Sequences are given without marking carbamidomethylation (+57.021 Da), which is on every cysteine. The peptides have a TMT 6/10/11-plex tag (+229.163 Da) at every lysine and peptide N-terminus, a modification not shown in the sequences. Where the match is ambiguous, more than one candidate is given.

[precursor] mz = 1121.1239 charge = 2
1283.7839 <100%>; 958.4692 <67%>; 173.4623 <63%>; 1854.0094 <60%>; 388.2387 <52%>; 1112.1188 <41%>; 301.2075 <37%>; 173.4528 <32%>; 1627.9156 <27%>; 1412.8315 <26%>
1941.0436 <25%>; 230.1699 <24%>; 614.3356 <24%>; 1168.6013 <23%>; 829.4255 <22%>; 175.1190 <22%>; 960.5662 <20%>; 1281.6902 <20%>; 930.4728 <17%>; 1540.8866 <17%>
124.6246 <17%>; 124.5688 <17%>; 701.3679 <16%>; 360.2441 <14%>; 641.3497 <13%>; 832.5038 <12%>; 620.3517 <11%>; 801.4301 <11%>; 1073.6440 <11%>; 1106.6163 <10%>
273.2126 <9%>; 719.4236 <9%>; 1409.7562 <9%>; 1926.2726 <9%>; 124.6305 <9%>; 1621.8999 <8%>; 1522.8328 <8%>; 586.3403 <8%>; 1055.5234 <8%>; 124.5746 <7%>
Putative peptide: ASPESQEPLIQLVQAFVR (0.99)
Chemical formula: C98[13C]4H166N25[15N]O30 | Theoretical neutral mass: 2240.2368 Da | Precursor mass error: -1.6 ppm | Source protein: Nucleoporin NUP188 (NUP188, Q5SRE5) | Neutral mass: 2240.233 Da | Order taken from the database: P3-E4, Q14-V17
Peak annotations:
1283.7839 <100%> [y11+]; 958.4692 <67%> [b7+]; 173.4623 <63%> [unassigned]; 1854.0094 <60%> [y16+]; 388.2387 <52%> [b2+]; 1112.1188 <41%> [prec-H2O++]; 301.2075 <37%> [b1+]; 173.4528 <32%> [unassigned]; 1627.9156 <27%> [y14+]; 1412.8315 <26%> [y12+]
1941.0436 <25%> [y17+]; 230.1699 <24%> [cleaved tag]; 614.3356 <24%> [b4+]; 1168.6013 <23%> [b9+]; 829.4255 <22%> [b6+]; 175.1190 <22%> [y1+]; 960.5662 <20%> [y8+]; 1281.6902 <20%> [b10+]; 930.4728 <17%> [a7+]; 1540.8866 <17%> [y13+]
124.6246 <17%> [unassigned]; 124.5688 <17%> [unassigned]; 701.3679 <16%> [b5+]; 360.2441 <14%> [a2+]; 641.3497 <13%> [unassigned]; 832.5038 <12%> [y7+]; 620.3517 <11%> [y5+]; 801.4301 <11%> [a6+]; 1073.6440 <11%> [y9+]; 1106.6163 <10%> [unassigned]
273.2126 <9%> [a1+]; 719.4236 <9%> [y6+]; 1409.7562 <9%> [b11+]; 1926.2726 <9%> [unassigned]; 124.6305 <9%> [unassigned]; 1621.8999 <8%> [b13+]; 1522.8328 <8%> [b12+]; 586.3403 <8%> [a4+]; 1055.5234 <8%> [b8+]; 124.5746 <7%> [unassigned]

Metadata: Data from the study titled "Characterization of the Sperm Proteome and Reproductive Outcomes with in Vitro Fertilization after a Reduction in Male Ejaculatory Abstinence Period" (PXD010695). Sample: Homo sapiens. Experimental condition: material: sperm from semen; clinical group: normal. Proteins were cut into peptides with trypsin. MS2 spectra: HCD, acquired on Orbitrap Fusion.